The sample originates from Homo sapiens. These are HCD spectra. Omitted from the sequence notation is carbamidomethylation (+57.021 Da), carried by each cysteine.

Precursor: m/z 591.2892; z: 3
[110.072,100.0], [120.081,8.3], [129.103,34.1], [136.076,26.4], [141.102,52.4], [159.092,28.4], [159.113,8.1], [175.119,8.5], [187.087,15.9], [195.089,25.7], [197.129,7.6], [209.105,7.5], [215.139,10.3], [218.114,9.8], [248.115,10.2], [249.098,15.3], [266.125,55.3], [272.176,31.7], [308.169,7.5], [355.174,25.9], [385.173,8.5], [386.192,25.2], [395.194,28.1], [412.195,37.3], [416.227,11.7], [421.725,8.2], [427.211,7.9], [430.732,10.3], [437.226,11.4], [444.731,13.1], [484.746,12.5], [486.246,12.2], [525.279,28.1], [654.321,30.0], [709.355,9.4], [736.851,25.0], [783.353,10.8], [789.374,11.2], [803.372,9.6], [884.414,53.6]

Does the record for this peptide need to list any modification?
No modification to report.

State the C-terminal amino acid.
The residue is glutamine (Q).

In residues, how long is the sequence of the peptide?
15 residues.

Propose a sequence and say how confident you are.
- LWHQHSVTEEIGHAQ - 99%

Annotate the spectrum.
y2 (218.114), y3 (355.174), y4 (412.195), y5 (525.279), y6 (654.321), y8 (884.414), y13^2 (736.851), b3 (437.226), b6 (789.374), b6^2 (395.194), b7^2 (444.731), b12^2 (709.355), b6-18^2 (386.192), b8-18^2 (486.246), a2 (272.176), internal GH (195.089), internal HA (209.105), internal HQ (266.125), H immonium (110.072), W immonium (159.092)